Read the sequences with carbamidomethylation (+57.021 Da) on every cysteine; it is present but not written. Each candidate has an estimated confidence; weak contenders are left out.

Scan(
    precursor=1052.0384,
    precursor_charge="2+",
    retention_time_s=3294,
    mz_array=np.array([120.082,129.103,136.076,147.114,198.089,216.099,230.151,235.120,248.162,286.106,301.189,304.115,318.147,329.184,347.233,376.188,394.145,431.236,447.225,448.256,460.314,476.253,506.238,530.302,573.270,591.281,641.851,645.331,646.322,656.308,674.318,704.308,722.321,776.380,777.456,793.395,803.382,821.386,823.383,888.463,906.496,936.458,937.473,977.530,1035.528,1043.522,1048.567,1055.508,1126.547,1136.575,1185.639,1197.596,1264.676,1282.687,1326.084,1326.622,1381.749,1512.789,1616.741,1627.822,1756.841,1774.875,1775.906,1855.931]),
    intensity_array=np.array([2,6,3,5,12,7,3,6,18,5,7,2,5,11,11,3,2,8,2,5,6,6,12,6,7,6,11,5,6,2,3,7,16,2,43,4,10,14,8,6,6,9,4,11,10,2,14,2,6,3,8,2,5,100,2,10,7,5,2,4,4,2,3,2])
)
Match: GSALFDMVPHAAEPGYLVTK - 0.99
Formula: C96H147N23O28S; Theoretical neutral mass: 2102.0507 Da; Backbone bonds with an ion: 15 of 19; Neutral mass: 2102.062 Da; Residues the ladder does not order: G1-A3, P14-Y16
Peak annotations:
immonium F: 120.082
y1-H2O+: 129.103
immonium Y: 136.076
y1+: 147.114
b3-H2O+: 198.089
b3+: 216.099
y2-H2O+: 230.151
PH internal: 235.120
y2+: 248.162
a4+: 301.189
PGY internal: 318.147
b4+: 329.184
y3+: 347.233
LFD internal: 376.188
FDM internal: 394.145
ALFD internal: 447.225
a5+: 448.256
y4+: 460.314
b5+: 476.253
PHAAE internal: 506.238
PGYLV internal: 530.302
b6-H2O+: 573.270
b6+: 591.281
y12++: 641.851
b7-H2O+: 704.308
b7+: 722.321
y7+: 777.456
a8+: 793.395
b8-H2O+: 803.382
b8+: 821.386
y8+: 906.496
y9+: 977.530
precursor-NH3++: 1043.522
y10+: 1048.567
b10+: 1055.508
b11+: 1126.547
y11+: 1185.639
b12+: 1197.596
y12-H2O+: 1264.676
y12+: 1282.687
b13+: 1326.622
y13+: 1381.749
y14+: 1512.789
y15+: 1627.822
b17+: 1756.841
y16+: 1774.875
b18+: 1855.931

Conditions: The material is from Homo sapiens. Peptide fragmentation: HCD.